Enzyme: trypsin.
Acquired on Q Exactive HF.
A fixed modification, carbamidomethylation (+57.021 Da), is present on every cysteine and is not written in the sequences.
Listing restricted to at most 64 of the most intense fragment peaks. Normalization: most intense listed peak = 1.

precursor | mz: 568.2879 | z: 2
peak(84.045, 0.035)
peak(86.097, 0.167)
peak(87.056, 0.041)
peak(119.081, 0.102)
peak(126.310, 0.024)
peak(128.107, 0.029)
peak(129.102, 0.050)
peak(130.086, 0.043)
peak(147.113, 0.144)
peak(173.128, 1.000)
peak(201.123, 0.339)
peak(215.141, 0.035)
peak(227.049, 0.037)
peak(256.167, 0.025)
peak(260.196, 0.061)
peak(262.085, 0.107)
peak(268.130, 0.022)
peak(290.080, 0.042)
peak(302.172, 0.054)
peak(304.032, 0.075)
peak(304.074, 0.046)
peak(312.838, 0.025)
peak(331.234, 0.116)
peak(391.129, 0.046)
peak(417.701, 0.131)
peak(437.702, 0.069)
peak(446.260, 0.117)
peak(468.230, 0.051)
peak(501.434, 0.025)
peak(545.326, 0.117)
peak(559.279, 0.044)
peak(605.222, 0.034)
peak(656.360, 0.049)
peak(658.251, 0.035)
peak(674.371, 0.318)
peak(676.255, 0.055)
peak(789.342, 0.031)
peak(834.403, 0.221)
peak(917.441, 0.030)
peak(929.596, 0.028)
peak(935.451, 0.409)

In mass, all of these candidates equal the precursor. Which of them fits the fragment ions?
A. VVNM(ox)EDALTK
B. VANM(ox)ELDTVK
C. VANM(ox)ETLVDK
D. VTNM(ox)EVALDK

(D)

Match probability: 0.98
Assignments: 147.113 (y1), 446.260 (y4), 545.326 (y5), 674.371 (y6), 935.451 (y8), 468.230 (y8 2+), 201.123 (b2), 129.102 (y1-H2O), 130.086 (y1-NH3), 656.360 (y6-H2O), 917.441 (y8-H2O), 173.128 (a2), 559.279 (precursor-H2O 2+), 262.085 (NM(ox) internal), 391.129 (NM(ox)E internal), 84.045 (immonium E-H2O), 86.097 (immonium L/I), 87.056 (immonium N)